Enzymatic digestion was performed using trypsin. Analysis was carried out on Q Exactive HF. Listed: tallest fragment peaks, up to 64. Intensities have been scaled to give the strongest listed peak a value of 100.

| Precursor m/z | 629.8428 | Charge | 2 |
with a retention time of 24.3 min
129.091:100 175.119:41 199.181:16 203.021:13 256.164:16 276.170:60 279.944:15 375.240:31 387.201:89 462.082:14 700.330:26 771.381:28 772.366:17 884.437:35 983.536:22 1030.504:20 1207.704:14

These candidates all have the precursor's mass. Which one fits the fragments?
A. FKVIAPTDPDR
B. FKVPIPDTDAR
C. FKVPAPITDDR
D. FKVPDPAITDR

A: FKVIAPTDPDR. Per candidate, the matched b and y ions number 6 for A, 4 for B, 4 for C and 4 for D.

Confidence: 0.99
Ion assignments: 175.119 -> y1, 276.170 -> b2, 375.240 -> b3, 387.201 -> y3, 700.330 -> y6, 884.437 -> y8